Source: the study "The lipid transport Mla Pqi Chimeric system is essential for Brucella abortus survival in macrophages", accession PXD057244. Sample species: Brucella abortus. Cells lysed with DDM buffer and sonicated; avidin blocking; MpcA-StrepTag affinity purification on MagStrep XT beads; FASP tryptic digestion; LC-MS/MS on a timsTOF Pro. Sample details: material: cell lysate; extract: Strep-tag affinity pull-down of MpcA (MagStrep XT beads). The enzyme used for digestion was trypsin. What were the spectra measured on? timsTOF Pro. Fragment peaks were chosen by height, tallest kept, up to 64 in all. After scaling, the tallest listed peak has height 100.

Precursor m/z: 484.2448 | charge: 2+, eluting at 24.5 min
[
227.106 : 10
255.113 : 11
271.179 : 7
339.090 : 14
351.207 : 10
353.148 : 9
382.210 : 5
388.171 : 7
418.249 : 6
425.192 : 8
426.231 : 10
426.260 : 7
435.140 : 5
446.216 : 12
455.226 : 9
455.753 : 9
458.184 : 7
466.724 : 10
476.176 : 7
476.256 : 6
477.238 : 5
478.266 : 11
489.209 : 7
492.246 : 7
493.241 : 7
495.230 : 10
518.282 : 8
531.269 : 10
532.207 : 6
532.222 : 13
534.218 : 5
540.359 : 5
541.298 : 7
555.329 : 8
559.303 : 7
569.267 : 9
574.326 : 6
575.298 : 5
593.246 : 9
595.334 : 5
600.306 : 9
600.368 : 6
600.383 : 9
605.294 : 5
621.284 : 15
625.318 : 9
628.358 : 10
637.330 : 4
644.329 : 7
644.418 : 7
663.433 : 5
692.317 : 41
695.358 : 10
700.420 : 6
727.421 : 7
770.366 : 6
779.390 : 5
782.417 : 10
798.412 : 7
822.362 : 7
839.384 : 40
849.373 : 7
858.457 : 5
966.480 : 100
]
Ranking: {"KFAEWMR": "highly likely"}
Mods: none
Formula: C45H66N12O10S
Theoretical neutral mass: 966.4746 Da
Matched intensity: 19%
Bond coverage: 4 of 6
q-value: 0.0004
Source protein: Pyruvate carboxylase (pyc, Q57BA2)
Residues: 534-540
Observed mass: 966.475 Da
Order taken from the database: W5-R7
Peak assignments:
  692.317 y5+
  839.384 y6+
  621.284 y4+
  822.362 y6-NH3+
  492.246 y3+
  644.329 b5-H2O+
  476.256 b4+